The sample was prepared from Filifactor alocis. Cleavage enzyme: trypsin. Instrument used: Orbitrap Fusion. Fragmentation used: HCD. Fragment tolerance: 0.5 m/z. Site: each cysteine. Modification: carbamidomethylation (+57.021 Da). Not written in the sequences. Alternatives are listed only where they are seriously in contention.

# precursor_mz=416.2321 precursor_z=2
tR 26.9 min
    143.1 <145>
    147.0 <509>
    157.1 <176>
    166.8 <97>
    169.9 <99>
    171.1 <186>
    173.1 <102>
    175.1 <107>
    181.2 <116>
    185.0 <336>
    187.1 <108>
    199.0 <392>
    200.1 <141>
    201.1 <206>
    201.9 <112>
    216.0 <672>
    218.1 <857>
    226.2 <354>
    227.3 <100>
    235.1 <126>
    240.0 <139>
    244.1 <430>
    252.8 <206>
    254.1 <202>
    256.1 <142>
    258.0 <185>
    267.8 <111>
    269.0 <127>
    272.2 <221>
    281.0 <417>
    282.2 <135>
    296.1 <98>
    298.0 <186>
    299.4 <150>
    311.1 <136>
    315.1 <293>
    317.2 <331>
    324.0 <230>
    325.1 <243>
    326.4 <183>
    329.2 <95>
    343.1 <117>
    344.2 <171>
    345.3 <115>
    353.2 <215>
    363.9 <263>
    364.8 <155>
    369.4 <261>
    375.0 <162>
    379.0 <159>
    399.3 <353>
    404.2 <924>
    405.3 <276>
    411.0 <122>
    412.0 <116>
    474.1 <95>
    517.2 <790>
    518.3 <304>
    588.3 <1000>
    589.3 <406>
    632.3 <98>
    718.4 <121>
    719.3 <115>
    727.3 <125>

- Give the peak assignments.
  y1 +K	147.0
y2 +A	218.1
y3 +V	317.2
y4 +S	404.2
y5 +L	517.2
y6 +A	588.3
b2 +NE	244.1
b3 +A	315.1
y2-NH3	201.1
b3-NH3	298.0
a2	216.0
y4 13C	405.3
y5 13C	518.3
y6 13C	589.3

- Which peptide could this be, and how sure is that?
  NEALSVAK (near certain)

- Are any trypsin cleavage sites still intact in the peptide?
  There are none.

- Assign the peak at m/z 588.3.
  mz=588.3; ion=y6; description=the last 6 residues (ALSVAK), charge 1+

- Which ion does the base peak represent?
  Peak m/z 588.3 -> y6: the last 6 residues (ALSVAK), charge 1+.